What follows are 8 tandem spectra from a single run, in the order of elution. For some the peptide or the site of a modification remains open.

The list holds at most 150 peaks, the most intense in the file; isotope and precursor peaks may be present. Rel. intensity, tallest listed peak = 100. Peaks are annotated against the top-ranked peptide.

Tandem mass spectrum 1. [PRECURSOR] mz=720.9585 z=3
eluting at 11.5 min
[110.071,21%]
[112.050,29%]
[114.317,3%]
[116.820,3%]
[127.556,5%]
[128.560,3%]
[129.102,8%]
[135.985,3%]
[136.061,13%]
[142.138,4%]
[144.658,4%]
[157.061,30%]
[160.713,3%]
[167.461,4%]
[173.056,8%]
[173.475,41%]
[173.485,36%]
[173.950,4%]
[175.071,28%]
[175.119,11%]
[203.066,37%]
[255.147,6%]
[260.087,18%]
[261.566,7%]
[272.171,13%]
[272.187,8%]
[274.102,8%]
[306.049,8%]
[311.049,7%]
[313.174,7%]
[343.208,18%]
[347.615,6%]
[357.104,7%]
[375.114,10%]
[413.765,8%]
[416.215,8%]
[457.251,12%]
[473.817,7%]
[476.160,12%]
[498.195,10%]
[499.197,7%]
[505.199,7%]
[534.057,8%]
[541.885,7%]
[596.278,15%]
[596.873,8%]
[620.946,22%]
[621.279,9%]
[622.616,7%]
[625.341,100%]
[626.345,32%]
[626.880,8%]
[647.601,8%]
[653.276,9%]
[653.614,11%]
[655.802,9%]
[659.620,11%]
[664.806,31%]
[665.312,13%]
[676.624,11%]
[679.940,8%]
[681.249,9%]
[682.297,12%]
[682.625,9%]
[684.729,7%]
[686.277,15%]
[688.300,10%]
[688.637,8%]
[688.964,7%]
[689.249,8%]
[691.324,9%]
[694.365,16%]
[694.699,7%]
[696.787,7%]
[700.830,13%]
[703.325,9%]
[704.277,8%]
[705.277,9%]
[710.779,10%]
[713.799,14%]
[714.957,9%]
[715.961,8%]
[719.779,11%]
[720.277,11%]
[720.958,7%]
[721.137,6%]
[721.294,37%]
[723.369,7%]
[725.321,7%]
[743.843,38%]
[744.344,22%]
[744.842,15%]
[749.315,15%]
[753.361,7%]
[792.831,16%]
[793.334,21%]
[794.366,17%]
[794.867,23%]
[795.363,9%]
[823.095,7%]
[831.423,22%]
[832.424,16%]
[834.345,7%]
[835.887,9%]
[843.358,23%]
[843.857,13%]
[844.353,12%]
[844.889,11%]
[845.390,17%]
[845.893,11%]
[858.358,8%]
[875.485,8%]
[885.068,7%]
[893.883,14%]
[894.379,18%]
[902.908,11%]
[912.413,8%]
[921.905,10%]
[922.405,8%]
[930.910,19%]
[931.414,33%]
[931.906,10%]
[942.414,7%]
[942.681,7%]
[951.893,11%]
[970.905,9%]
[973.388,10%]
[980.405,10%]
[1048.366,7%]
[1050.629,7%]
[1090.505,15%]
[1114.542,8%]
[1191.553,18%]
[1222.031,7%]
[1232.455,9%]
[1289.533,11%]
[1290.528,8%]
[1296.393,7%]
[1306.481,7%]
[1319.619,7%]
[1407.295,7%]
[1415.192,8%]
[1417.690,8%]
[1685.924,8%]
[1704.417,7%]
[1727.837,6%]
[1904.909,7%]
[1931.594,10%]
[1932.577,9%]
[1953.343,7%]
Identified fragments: y6 (625.341), y15-H3PO4²⁺ (743.843), b2 (203.066), y19-H3PO4²⁺ M+1 (931.414), y6 M+1 (626.345), y13-H3PO4²⁺ (664.806), a2 (175.071), y16-H3PO4²⁺ M+1 (794.867), y16²⁺ (843.358), y15-H3PO4²⁺ M+1 (744.344), y8-H3PO4 (831.423), y15²⁺ M+1 (793.334), imm(H) (110.071), y19-H3PO4²⁺ (930.910), y17²⁺ M+1 (894.379), y3 (343.208), b3 (260.087), y12-H3PO4 (1191.553), y16-H3PO4²⁺ (794.366), y17-H3PO4²⁺ M+1 (845.390), y8-H3PO4 M+1 (832.424), y7-H3PO4 (694.365), y15²⁺ (792.831), y15-H3PO4²⁺ M+2 (744.842), y14²⁺ (749.315), y11-H3PO4 (1090.505), y12-H3PO4²⁺ (596.278), y13²⁺ (713.799), y17²⁺ (893.883), y16²⁺ M+1 (843.857), y2 (272.171), y13-H3PO4²⁺ M+1 (665.312), y4 (457.251), y16²⁺ M+2 (844.353), b5 (476.160), y17-H3PO4²⁺ (844.889), y1 (175.119), y17-H3PO4²⁺ M+2 (845.893), y12 (1289.533), p-H3PO4³⁺ (688.300), b10 (973.388), b4 (375.114), y19-H2O²⁺ (970.905), p-H2O³⁺ (714.957), b13 (1232.455), y13-NH3²⁺ (705.277), y16-H3PO4²⁺ M+2 (795.363), y12 M+1 (1290.528), int DG (173.056), p-H3PO4³⁺ M+1 (688.637), y8-H3PO4²⁺ (416.215), int GDT (274.102), p³⁺ (720.958), y6²⁺ (313.174), b4-H2O (357.104), y16-H2O²⁺ (834.345), y2-NH3 (255.147)
Proposed sequence: SDGDTTSAHTSGDHS[Phospho]PANAPR (0.99)

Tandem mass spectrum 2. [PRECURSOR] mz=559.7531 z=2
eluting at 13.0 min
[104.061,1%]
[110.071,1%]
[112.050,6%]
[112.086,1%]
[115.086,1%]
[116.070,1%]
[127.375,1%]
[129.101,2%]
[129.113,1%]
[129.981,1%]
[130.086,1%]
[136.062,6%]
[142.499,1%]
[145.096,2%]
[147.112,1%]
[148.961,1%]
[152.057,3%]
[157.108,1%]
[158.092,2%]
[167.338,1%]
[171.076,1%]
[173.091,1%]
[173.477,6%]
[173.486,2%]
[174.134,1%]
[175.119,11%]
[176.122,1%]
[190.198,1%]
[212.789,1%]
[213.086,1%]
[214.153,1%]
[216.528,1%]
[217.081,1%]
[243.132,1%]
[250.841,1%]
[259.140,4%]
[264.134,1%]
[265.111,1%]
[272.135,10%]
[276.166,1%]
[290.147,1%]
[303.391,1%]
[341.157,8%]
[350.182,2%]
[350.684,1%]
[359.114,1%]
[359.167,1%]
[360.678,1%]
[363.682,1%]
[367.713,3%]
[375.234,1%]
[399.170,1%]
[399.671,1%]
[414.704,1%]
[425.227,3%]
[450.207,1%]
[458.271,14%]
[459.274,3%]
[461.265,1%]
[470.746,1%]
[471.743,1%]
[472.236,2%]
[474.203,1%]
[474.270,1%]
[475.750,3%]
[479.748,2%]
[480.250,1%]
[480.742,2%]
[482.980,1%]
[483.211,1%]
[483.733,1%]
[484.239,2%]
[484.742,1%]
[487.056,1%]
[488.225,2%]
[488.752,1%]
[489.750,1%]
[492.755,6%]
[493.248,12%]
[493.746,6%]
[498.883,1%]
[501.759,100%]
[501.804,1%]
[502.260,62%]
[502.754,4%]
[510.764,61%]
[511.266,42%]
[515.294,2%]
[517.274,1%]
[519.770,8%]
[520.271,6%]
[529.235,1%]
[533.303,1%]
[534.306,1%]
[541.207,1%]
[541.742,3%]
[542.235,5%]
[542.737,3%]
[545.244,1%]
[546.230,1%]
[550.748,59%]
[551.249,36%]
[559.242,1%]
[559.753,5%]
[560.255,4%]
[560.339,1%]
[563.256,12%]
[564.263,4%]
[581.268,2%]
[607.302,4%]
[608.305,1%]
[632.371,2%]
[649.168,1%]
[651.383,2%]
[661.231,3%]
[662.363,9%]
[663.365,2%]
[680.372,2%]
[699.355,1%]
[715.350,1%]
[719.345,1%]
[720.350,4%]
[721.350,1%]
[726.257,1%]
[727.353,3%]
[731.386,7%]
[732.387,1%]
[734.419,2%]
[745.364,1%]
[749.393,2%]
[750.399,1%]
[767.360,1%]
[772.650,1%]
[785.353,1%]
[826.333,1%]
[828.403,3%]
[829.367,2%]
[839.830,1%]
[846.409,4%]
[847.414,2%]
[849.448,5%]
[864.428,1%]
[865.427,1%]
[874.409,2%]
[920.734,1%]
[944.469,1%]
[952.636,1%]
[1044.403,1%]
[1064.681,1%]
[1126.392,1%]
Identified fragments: p-H3PO4²⁺ (510.764), p-H2O²⁺ (550.748), p-H3PO4²⁺ M+1 (511.266), p-H2O²⁺ M+1 (551.249), y4-H3PO4 (458.271), b5 (563.256), y1 (175.119), b2 (272.135), y6-H3PO4 (662.363), b3-H2O (341.157), p²⁺ (559.753), b8-H3PO4 (846.409), p²⁺ M+1 (560.255), y2-NH3 (259.140), b5 M+1 (564.263), y4-H3PO4 M+1 (459.274), y6-H3PO4 M+1 (663.365), y1-NH3 (158.092), y7-H3PO4 (749.393), y5-H3PO4 (515.294), b8-H3PO4 M+1 (847.414), b4-H2O (488.225), imm(R-NH3) (112.086), b5-NH3 (546.230), y3 (375.234), b5-H2O (545.244), y2 (276.166), b6-H2O (726.257), y1-H2O (157.108), y7-H3PO4 M+1 (750.399), b7-H3PO4 (745.364), b3 (359.167), y1 M+1 (176.122), a1 (129.113)
Proposed sequence: RDSFGT[Phospho]VTR (0.90); alternatively RDS[Phospho]FGTVTR (0.10)
The doubt is over which residue is modified.

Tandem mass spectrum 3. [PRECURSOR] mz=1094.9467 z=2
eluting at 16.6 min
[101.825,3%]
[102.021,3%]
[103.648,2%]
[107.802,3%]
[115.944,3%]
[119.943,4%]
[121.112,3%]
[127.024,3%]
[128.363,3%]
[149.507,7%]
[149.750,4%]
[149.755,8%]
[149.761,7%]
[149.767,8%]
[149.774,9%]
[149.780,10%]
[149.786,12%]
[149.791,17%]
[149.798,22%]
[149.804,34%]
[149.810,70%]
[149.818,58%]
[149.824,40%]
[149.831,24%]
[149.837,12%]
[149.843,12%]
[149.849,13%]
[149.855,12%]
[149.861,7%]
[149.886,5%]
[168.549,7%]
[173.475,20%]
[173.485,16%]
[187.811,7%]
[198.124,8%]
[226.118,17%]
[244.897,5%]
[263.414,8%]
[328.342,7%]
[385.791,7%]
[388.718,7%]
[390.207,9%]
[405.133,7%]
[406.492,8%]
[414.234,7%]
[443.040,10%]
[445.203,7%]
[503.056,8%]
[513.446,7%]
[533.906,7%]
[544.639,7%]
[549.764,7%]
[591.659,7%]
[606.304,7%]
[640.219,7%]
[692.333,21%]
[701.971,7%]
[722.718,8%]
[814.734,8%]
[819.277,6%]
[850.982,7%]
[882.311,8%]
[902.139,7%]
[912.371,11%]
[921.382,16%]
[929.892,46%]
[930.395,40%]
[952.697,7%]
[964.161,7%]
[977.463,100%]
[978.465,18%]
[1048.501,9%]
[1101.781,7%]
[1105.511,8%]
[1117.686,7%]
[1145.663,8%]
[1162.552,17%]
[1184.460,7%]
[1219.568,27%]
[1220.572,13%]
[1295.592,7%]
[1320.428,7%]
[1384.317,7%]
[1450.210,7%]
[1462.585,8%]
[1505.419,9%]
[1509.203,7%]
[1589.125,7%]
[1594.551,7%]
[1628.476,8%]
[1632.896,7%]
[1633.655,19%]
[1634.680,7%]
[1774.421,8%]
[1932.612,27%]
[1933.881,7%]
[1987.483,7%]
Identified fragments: y9 (977.463), y19²⁺ (929.892), y19²⁺ M+1 (930.395), y13 (1219.568), y6 (692.333), y17 (1633.655), y9 M+1 (978.465), int GAP (226.118), y12 (1162.552), y19-NH3²⁺ (921.382), y13 M+1 (1220.572), y3 (390.207), y10 (1048.501), y14 (1462.585), y11 (1105.511)
Proposed sequence: GSDAPQGGGY[Phospho]GGGAPSTSTNTNR (0.90)

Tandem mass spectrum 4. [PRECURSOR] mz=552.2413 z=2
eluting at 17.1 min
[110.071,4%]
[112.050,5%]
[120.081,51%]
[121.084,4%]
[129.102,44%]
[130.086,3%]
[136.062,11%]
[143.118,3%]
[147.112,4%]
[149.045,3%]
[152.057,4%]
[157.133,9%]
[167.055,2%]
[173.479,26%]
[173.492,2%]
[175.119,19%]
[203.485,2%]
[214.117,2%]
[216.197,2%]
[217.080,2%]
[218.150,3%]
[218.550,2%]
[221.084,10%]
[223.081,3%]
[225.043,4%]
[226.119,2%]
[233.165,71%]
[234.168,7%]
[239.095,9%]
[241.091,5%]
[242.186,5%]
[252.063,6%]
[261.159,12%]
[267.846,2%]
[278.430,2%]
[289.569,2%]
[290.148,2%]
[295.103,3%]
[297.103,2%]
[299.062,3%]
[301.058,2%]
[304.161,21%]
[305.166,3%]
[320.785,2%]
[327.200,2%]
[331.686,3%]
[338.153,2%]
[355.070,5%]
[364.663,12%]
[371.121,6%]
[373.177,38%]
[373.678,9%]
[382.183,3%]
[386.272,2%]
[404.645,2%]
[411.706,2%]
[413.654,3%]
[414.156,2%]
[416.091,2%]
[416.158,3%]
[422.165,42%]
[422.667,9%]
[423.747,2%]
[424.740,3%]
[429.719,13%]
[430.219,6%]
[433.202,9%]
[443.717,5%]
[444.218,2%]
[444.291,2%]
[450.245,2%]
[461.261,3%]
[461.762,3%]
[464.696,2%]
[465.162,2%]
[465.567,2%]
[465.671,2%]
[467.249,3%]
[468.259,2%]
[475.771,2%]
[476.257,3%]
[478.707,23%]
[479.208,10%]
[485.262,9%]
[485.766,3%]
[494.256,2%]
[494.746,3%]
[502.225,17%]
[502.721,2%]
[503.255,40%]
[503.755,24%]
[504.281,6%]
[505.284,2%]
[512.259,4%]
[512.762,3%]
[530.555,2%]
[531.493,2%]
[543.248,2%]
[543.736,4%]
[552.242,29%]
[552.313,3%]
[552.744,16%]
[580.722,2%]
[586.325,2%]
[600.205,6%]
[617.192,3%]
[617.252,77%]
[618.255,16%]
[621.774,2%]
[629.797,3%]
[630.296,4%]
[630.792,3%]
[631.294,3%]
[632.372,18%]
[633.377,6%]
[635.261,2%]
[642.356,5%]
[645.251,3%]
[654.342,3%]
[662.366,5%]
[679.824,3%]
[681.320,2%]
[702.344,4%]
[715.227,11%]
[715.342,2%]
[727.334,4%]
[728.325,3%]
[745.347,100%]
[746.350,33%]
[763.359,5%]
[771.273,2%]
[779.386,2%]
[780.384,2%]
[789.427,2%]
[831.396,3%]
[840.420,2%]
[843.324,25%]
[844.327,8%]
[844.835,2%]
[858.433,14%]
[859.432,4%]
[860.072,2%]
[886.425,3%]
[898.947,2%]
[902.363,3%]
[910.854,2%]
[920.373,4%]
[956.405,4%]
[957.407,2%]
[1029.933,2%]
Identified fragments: y6-H3PO4 (745.347), y5-H3PO4 (617.252), a2 (233.165), imm(F) (120.081), y6²⁺ (422.165), p-H3PO4²⁺ (503.255), y6-H3PO4²⁺ (373.177), y6-H3PO4 M+1 (746.350), p²⁺ (552.242), y6 (843.324), p-H3PO4²⁺ M+1 (503.755), y7²⁺ (478.707), y2 (304.161), y1 (175.119), y4-H3PO4 (502.225), p²⁺ M+1 (552.744), y5-H3PO4 M+1 (618.255), y7-H3PO4 (858.433), y7-H3PO4²⁺ (429.719), b2 (261.159), y5 (715.227), y7²⁺ M+1 (479.208), y6²⁺ M+1 (422.667), y6-H3PO4²⁺ M+1 (373.678), y3 (433.202), y6 M+1 (844.327), a2 M+1 (234.168), b4 (504.281), y7-H3PO4²⁺ M+1 (430.219), y4 (600.205), int LK (242.186), y7 (956.405), imm(F) M+1 (121.084), b6-H3PO4 (702.344), y7-H3PO4 M+1 (859.432), y6-NH3²⁺ (413.654), y2 M+1 (305.166), y7 M+1 (957.407), y6-NH3²⁺ M+1 (414.156), b4 M+1 (505.284)
Proposed sequence: FLKDS[Phospho]EER (0.99)

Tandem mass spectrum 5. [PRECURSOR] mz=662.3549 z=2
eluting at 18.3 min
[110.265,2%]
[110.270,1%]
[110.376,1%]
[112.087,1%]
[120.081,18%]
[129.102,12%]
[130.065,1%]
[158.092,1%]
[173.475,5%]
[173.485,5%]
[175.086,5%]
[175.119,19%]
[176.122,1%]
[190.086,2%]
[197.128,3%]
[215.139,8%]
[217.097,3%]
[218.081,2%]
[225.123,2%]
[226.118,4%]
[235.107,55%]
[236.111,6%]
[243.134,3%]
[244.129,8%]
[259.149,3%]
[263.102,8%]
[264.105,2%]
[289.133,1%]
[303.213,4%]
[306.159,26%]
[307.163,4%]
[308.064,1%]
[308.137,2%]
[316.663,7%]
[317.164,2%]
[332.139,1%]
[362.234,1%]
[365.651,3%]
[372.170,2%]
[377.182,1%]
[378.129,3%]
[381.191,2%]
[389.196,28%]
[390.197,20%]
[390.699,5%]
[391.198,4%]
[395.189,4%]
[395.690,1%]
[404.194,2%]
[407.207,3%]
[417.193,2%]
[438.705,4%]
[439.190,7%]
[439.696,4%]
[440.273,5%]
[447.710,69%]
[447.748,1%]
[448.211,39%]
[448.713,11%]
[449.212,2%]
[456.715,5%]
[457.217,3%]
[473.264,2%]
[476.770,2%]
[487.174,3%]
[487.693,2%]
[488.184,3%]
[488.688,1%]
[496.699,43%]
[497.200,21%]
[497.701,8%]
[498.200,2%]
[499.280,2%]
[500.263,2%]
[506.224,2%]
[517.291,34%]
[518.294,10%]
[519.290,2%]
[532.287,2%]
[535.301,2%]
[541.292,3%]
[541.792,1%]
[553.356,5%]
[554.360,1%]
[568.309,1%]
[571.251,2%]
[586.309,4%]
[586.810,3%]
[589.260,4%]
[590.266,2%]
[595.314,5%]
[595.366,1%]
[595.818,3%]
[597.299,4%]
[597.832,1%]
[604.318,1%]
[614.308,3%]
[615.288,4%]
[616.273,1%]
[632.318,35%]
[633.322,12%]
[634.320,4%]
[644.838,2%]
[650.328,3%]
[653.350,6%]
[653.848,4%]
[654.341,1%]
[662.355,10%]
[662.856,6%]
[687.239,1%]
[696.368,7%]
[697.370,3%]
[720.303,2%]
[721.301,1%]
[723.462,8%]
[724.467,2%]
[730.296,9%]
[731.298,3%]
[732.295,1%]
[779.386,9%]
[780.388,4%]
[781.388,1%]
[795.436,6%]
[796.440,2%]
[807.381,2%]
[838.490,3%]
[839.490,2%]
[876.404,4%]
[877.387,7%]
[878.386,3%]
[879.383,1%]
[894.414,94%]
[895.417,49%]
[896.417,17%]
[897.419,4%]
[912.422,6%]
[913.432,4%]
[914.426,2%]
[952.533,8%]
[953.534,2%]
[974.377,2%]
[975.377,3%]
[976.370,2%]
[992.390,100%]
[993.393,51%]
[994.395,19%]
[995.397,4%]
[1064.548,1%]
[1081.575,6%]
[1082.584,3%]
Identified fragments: y1-H2O (129.102), p²⁺ (662.355), a2 (215.139), y6 (723.462), y8 (952.533), y9 (1081.575), p²⁺ M+1 (662.856), p-H2O²⁺ (653.350), y3 (440.273), y4 (553.356), y2 (303.213), p-H2O²⁺ M+1 (653.848), y7 (838.490), y9 M+1 (1082.584), y9²⁺ (541.292), b2 (243.134), b2-H2O (225.123), y9-H2O²⁺ (532.287), y6 M+1 (724.467), y8²⁺ (476.770), y8 M+1 (953.534), y7 M+1 (839.490), imm(R-NH3) (112.087), y10²⁺ (597.832), y4 M+1 (554.360), y9²⁺ M+1 (541.792), y9-NH3 (1064.548), y6²⁺ (362.234)
Proposed sequence: ELENDGIIHRK (0.90)

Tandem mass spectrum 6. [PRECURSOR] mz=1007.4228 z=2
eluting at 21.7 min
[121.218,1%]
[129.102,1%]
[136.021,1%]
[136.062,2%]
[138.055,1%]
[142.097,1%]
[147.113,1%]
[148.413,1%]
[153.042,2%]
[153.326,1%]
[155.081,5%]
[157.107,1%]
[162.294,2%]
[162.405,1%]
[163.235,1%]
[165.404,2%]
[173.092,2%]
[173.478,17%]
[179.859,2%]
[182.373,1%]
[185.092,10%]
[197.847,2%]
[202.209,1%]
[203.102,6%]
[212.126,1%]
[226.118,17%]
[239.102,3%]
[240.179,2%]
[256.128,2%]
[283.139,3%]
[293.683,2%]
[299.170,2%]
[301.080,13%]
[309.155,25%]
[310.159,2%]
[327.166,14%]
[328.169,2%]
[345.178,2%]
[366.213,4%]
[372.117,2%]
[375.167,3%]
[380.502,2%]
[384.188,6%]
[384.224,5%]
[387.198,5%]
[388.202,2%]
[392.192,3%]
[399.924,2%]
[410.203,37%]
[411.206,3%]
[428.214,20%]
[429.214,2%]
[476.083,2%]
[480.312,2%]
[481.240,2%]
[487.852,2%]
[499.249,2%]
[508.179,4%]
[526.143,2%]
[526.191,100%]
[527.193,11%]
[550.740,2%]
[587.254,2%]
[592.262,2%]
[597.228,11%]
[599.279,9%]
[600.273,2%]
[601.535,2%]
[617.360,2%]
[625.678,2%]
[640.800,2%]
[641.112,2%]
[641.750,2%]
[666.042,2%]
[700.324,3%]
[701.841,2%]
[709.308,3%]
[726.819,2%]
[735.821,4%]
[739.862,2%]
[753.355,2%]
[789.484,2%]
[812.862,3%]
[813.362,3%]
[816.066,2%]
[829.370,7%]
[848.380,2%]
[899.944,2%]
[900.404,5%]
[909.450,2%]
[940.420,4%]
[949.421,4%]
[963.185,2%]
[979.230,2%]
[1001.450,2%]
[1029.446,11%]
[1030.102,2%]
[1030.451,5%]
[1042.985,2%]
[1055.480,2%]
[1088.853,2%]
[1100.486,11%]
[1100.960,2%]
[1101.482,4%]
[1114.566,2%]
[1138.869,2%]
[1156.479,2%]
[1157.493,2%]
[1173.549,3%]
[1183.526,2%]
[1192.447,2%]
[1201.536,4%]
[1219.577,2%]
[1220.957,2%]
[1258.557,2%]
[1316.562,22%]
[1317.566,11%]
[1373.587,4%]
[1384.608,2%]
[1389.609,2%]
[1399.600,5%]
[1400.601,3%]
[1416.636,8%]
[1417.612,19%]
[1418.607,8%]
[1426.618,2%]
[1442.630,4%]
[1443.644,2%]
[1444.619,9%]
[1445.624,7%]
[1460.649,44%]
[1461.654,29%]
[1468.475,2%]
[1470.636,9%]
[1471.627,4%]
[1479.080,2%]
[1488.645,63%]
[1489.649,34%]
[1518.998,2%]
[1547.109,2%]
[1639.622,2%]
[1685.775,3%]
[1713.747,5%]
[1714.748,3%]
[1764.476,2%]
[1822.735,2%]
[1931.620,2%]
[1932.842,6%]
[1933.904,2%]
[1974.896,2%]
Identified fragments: y5 (526.191), b14 (1488.645), a14 (1460.649), b14 M+1 (1489.649), a14 M+1 (1461.654), b12 (1316.562), y5-H3PO4 (428.214), b13 (1417.612), int APG (226.118), int TAPG (327.166), y2 (301.080), b12 M+1 (1317.566), y6 (597.228), b10 (1100.486), y5 M+1 (527.193), b9 (1029.446), b5 (599.279), b14-H2O (1470.636), b13 M+1 (1418.607), b7 (829.370), a2 (203.102), b8 (900.404), b17 (1713.747), b9 M+1 (1030.451), b13-H2O (1399.600), b3 (387.198), int PG (155.081), b11 (1201.536), b14-H2O M+1 (1471.627), y5-H2O (508.179), b14-H2O²⁺ (735.821), b10 M+1 (1101.482), b16-H2O²⁺ M+1 (813.362), b13²⁺ (709.308), b16-H2O²⁺ (812.862), b17 M+1 (1714.748), b6 (700.324), b13-H2O M+1 (1400.601), y17-H3PO4 (1685.775), b11-H2O²⁺ (592.262), a13 (1389.609), a9 (1001.450), y3 (372.117), b3 M+1 (388.202), b17-H2O²⁺ (848.380), b11-H2O (1183.526), int AT (173.092), y6-H3PO4 (499.249), int TAPG M+1 (328.169), y5-H3PO4 M+1 (429.214)
Proposed sequence: TERPDTEAEATDTAPGAT[Phospho]T (0.70); alternatively TERPDTEAEATDTAPGATT[Phospho] (0.15)
The doubt is over which residue is modified.

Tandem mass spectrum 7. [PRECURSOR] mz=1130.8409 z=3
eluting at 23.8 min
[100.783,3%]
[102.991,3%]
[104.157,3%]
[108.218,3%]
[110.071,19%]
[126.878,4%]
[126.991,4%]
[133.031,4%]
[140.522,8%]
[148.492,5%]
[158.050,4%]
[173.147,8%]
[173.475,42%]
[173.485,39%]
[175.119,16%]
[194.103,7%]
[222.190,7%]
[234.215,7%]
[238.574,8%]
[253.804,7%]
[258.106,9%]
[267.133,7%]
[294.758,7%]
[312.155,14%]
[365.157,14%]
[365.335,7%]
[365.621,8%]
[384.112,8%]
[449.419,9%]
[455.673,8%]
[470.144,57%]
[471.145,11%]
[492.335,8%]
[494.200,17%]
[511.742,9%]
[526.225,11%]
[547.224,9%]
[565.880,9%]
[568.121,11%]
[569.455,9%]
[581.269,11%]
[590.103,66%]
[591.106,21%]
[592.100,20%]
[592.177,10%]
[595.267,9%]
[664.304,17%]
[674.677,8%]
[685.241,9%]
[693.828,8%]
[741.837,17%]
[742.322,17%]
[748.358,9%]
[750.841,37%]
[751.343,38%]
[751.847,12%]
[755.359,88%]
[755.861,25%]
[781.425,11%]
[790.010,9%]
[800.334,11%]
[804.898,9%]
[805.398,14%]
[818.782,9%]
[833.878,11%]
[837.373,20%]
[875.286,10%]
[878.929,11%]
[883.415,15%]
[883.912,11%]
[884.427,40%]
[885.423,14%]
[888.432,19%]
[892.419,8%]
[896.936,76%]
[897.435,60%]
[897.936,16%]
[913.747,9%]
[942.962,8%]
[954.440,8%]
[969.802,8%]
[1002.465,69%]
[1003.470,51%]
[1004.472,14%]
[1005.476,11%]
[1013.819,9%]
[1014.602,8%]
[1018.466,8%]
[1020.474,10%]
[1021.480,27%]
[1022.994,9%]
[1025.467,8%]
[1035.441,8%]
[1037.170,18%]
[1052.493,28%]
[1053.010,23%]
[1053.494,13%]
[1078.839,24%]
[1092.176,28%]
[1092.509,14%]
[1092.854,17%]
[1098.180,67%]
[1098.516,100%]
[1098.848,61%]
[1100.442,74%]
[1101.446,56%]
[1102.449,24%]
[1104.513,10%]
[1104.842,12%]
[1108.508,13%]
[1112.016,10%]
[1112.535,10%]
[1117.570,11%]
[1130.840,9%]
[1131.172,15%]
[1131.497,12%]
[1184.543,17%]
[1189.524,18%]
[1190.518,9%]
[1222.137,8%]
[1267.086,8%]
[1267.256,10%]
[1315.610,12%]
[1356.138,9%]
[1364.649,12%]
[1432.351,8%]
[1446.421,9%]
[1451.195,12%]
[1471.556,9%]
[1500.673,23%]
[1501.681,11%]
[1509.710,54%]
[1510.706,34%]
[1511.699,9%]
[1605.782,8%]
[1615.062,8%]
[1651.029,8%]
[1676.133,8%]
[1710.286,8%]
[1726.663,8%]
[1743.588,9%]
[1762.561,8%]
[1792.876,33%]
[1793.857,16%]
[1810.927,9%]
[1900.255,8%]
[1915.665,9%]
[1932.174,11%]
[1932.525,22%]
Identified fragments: p-H3PO4³⁺ M+1 (1098.516), y12²⁺ (755.359), y15²⁺ (896.936), p-H3PO4³⁺ (1098.180), p-H3PO4³⁺ M+2 (1098.848), y15²⁺ M+1 (897.435), y12 (1509.710), y7 (884.427), b15-H3PO4²⁺ M+1 (751.343), b15-H3PO4²⁺ (750.841), y12 M+1 (1510.706), y15 (1792.876), y18²⁺ (1052.493), y8 (1021.480), y12²⁺ M+1 (755.861), b15-H3PO4 (1500.673), imm(H) (110.071), y15-NH3²⁺ (888.432), b12-H3PO4 (1189.524), b5-H3PO4 (494.200), b7-H3PO4 (664.304), y9 (1184.543), b14²⁺ (742.322), y15²⁺ M+2 (897.936), y1 (175.119), p³⁺ M+1 (1131.172), y13²⁺ M+1 (805.398), int PVD (312.155), y7 M+1 (885.423), p³⁺ M+2 (1131.497), y24²⁺ (1364.649), b15-H3PO4²⁺ M+2 (751.847), b15-H3PO4 M+1 (1501.681), y19-H2O²⁺ (1112.016), b5 (592.177), y19-NH3²⁺ (1112.535), y12 M+2 (1511.699), b12-H3PO4²⁺ (595.267), y24-NH3²⁺ (1356.138), b12-H3PO4 M+1 (1190.518), y13²⁺ (804.898), p³⁺ (1130.840), b18-H3PO4²⁺ (892.419), y16²⁺ (954.440)
Proposed sequence: S[Phospho]DAHTAVHGGHHPVDPSVPVEYHHEENSLR (0.75); alternatively SDAHT[Phospho]AVHGGHHPVDPSVPVEYHHEENSLR (0.10)
The doubt is over which residue is modified.

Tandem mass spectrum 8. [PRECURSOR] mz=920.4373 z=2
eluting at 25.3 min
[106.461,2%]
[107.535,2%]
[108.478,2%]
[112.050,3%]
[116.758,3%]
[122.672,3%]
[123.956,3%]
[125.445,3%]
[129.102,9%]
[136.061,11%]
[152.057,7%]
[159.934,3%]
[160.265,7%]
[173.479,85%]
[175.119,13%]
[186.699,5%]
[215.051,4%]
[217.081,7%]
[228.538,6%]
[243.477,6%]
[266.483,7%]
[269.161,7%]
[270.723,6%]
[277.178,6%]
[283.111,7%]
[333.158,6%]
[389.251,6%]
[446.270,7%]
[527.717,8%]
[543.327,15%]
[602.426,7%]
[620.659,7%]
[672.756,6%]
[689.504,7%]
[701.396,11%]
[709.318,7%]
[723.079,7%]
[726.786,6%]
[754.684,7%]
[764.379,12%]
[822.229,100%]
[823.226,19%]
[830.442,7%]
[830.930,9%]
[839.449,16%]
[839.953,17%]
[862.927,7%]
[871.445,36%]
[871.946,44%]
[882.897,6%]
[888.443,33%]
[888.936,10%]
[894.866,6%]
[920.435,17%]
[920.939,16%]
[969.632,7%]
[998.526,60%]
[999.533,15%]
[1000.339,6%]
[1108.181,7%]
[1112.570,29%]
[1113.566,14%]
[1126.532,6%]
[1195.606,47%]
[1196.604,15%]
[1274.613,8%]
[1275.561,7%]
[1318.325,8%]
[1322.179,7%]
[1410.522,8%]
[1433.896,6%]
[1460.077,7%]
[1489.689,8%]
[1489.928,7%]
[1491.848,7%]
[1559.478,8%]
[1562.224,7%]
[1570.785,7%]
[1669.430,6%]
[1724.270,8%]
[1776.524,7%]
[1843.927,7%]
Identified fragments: y10 (998.526), y12-H3PO4 (1195.606), p-H3PO4²⁺ M+1 (871.946), p-H3PO4²⁺ (871.445), p-CH4SO²⁺ (888.443), y11 (1112.570), p²⁺ (920.435), p²⁺ M+1 (920.939), y10 M+1 (999.533), y5 (543.327), y12-H3PO4 M+1 (1196.604), y11 M+1 (1113.566), y1 (175.119), y15-H3PO4²⁺ (764.379), y7 (701.396), p-CH4SO²⁺ M+1 (888.936), y8 (830.442), y4 (446.270), y12-H2O (1275.561), int M[Oxidation]GK (333.158), y3 (389.251)
Proposed sequence: TLM[Oxidation]GKT[Phospho]NPAESAPGTIR (0.99)

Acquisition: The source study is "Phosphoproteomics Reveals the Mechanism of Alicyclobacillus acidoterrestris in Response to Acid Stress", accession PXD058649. The sample analysed here came from Alicyclobacillus acidoterrestris. The study asks how the juice-spoilage bacterium Alicyclobacillus acidoterrestris responds to acid stress at the level of protein phosphorylation. Log-phase cells were moved into medium at pH 2.0, 2.5, 3.0 or 4.0 (control) for 20 or 60 minutes and analysed by quantitative phosphoproteomics. Sample conditions: material: cells; medium: AAM medium. The digestion used trypsin. Instrument used: Q Exactive HF. Fragmentation used: HCD.